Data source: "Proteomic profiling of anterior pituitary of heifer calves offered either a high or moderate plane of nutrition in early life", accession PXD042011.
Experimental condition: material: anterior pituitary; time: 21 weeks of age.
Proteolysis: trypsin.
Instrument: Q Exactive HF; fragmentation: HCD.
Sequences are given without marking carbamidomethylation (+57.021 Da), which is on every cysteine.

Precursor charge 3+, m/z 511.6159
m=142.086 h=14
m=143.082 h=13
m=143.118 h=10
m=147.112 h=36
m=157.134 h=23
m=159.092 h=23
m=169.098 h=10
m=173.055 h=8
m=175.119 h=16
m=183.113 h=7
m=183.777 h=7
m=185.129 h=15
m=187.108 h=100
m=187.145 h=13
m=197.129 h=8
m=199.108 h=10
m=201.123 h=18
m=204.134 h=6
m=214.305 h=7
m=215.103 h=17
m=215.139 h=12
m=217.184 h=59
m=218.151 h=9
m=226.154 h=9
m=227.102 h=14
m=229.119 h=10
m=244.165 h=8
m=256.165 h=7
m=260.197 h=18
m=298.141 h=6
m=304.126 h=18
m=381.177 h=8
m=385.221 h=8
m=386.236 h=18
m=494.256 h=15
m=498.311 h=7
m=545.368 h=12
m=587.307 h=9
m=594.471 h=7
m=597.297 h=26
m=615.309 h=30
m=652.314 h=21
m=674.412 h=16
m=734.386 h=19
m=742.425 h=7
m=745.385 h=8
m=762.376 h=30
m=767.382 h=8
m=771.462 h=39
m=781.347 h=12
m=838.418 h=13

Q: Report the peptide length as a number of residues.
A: Number of residues: 13.

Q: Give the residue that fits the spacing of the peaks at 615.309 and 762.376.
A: Observed difference: 147.067. Matching residue: phenylalanine (F). Residue mass: 147.068.

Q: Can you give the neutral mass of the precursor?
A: The calculation (m/z − 1.00728) × 3 returns 1531.826 Da.

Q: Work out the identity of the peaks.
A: [(147.11, "y1 +K"), (260.20, "y2 +I"), (187.15, "y3++ +I"), (545.37, "y5 +AT"), (674.41, "y6 +E"), (771.46, "y7 +P"), (386.24, "y7++"), (229.12, "b2 +EV"), (385.22, "b3 +R"), (615.31, "b5 +ET"), (762.38, "b6 +F"), (597.30, "b5-H2O"), (201.12, "a2"), (734.39, "a6"), (298.14, "int(PEA)")]

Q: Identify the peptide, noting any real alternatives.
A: EVRETFPEATIIK
Certainty: confident